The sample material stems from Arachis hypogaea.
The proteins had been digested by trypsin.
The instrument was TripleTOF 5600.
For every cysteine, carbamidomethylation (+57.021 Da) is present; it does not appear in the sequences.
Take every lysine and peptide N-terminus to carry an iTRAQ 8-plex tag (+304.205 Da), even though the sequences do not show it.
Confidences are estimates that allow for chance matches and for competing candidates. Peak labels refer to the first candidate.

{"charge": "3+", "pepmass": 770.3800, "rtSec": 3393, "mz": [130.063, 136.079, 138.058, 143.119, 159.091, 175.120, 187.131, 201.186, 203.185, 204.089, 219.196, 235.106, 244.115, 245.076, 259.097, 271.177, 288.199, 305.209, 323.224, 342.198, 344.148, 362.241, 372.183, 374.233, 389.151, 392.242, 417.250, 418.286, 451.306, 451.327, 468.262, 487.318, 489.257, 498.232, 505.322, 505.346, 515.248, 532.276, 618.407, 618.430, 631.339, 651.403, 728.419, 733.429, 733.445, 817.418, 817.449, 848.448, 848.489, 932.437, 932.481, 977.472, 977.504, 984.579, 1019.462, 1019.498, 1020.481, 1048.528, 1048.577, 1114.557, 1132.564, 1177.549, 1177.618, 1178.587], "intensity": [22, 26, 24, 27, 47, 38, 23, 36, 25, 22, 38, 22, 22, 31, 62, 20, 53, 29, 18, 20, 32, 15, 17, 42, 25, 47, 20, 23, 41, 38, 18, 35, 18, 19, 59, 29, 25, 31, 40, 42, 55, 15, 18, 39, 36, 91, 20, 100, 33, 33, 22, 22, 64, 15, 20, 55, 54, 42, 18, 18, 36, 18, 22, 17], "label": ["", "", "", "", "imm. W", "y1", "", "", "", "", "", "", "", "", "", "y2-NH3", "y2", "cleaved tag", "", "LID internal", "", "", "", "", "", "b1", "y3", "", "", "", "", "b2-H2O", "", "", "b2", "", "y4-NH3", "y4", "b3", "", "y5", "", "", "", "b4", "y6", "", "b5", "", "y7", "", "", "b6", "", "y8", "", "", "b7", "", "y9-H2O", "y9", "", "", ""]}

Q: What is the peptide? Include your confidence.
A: SLIDDEAELSDWVDEIR (firm, 99%)

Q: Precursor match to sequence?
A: The m/z should be 770.3865 in theory, so the error is -8.5 ppm.

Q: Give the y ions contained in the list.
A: y1, y2, y3, y4, y5, y6, y7, y8 and y9.

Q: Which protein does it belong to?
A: ATP-dependent RNA helicase (Ahy_A08g041084, A0A445C1K7), residues 87 to 103 (not unique: other genes encoding it, 1).